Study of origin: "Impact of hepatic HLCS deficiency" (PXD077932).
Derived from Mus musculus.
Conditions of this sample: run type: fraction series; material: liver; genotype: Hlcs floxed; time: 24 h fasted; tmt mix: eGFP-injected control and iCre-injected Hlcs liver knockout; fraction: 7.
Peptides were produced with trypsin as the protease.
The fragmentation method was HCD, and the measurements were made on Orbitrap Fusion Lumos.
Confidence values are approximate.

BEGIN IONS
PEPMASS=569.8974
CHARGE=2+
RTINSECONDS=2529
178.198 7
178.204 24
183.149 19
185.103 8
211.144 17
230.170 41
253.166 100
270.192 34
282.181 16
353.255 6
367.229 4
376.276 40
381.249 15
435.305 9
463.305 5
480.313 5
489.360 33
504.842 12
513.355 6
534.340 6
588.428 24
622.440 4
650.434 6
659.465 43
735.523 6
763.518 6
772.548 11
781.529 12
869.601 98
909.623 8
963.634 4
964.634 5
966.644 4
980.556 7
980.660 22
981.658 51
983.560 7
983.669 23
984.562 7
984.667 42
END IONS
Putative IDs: {"LRPIAVIK(tmt)": "99%"}
Formula: C51[13C]4H100N13[15N]O11
Theoretical neutral mass: 1137.7801 Da
Explained intensity: 69%
Cleavages seen: 7 of 7
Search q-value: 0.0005
Stretches of unproven order: none
Fragment matches:
183.149: internal-PI-CO
211.144: internal-PI
230.170: whole tag
253.166: b2-NH3
270.192: b2
282.181: internal-PIA
376.276: y1
381.249: internal-PIAV
435.305: y6++
463.305: b4-NH3
489.360: y2
504.842: y7-NH3++
513.355: y7++
534.340: b5-NH3
588.428: y3
622.440: a6
650.434: b6
659.465: y4
735.523: a7
763.518: b7
772.548: y5
869.601: y6